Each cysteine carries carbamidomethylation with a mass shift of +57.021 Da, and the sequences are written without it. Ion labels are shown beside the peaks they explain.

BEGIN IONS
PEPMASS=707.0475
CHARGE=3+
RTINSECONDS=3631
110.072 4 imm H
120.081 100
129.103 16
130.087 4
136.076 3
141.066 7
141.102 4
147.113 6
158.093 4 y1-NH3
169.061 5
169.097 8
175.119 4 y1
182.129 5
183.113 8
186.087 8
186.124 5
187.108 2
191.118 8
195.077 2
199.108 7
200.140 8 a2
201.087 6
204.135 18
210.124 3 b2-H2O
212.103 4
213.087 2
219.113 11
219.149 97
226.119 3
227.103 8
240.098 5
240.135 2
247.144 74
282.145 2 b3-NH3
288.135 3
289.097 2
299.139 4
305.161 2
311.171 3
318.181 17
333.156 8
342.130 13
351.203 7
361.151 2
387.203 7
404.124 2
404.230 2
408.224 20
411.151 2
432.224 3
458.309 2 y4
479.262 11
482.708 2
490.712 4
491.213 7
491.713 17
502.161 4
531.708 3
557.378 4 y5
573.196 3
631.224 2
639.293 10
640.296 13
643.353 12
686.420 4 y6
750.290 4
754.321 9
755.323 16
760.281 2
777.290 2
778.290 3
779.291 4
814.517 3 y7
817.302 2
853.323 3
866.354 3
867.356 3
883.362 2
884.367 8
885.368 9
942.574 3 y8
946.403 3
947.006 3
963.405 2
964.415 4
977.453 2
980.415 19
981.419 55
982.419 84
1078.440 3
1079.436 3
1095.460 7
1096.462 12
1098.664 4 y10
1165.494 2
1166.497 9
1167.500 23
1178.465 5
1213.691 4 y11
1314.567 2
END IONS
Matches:
1) QVAEAQAAHDGVQKEVLGLR [90%]
Modified residues: none
Elemental formula: C90H151N29O30
Theoretical neutral mass: 2118.1182 Da
Precursor mass error: +1.2 ppm
Matched intensity: 5%
Bonds covered: 8 of 19
Protein match: Ciliary rootlet coiled-coil protein 2 (Crocc2, F6XLV1)
Position in protein: 1220-1239
Species: Mus musculus
Measured neutral mass: 2118.121 Da
Stretches of unproven order: Q1-H9, G11-V12, L17-L19
Likely also present: VFANPEDCAGFGK (2+, m/z 706.32): y1 = 147.113; y2 = 204.135; b2 = 247.144; b3 = 318.181; y3 = 351.203; y4 = 408.224; b4 = 432.224; y5 = 479.262; y6 = 639.293; y7 = 754.321; y8 = 883.362; y9 = 980.415; y11 = 1165.494

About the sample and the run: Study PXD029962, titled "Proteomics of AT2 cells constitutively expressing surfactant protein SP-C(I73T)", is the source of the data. This sample is of Mus musculus origin. The sample: strain: C57BL/6J; material: isolated lung alveolar type 2 cells; genotype: wild type (WT/CreERT). Cleaved with trypsin. Mass spectrometer: Q Exactive HF. Fragmentation method: HCD.